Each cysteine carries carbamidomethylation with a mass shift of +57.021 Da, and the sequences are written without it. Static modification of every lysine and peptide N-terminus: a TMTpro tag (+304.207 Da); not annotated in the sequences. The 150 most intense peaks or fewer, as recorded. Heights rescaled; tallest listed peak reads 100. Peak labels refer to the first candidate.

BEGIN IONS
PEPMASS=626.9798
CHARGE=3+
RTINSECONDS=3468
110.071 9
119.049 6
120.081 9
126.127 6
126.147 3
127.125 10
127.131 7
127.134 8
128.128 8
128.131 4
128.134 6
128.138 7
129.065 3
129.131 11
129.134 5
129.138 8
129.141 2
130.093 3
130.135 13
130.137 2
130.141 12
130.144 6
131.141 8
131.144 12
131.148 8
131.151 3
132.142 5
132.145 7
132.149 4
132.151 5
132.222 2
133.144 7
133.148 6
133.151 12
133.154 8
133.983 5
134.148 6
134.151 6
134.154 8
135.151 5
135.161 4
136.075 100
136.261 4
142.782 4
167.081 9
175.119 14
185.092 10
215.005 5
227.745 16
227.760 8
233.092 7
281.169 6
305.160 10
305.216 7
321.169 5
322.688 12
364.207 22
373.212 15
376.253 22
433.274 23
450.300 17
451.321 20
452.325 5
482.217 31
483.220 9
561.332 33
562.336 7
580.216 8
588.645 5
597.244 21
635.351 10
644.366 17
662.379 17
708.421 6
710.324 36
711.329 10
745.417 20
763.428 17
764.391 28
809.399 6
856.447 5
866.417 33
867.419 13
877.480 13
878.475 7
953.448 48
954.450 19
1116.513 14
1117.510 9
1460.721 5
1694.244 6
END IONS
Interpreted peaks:
y1+: 175.119
y3+: 482.217
y4+: 597.244
y5+: 710.324
y6+: 809.399
y7+: 866.417
y8+: 953.448
y9+: 1116.513
b1+: 376.253
b2+: 433.274
b3+: 561.332
b4+: 662.379
b5+: 763.428
y2-NH3+: 305.160
y4-NH3+: 580.216
b4-H2O+: 644.366
b5-H2O+: 745.417
imm(F): 120.081
imm(Y): 136.075
intact tag: 305.216
reporter ion: 126.127
reporter ion: 127.125
reporter ion: 127.131
reporter ion: 127.134
reporter ion: 128.128
reporter ion: 128.131
reporter ion: 128.134
reporter ion: 128.138
reporter ion: 129.131
reporter ion: 129.134
reporter ion: 129.138
reporter ion: 129.141
reporter ion: 130.135
reporter ion: 130.137
reporter ion: 130.141
reporter ion: 130.144
reporter ion: 131.141
reporter ion: 131.144
reporter ion: 131.148
reporter ion: 131.151
reporter ion: 132.142
reporter ion: 132.145
reporter ion: 132.149
reporter ion: 132.151
reporter ion: 133.144
reporter ion: 133.148
reporter ion: 133.151
reporter ion: 133.154
reporter ion: 134.148
reporter ion: 134.151
reporter ion: 134.154
reporter ion: 135.151
reporter ion: 135.161
y3+ 13C: 483.220
b3+ 13C: 562.336
y5+ 13C: 711.329
y7+ 13C: 867.419
y8+ 13C: 954.450
y9+ 13C: 1117.510
Candidates, best first:
#1 AGQTTYSGVIDCFR	0.90
Modified residues: only the fixed ones; Formula: C75[13C]7H128N20[15N]2O26S; Matched intensity: 74%

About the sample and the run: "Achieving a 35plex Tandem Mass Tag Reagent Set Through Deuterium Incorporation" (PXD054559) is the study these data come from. Species of origin: Homo sapiens. The sample: material: cells. Digested with trypsin. For these spectra the fragmentation method was HCD.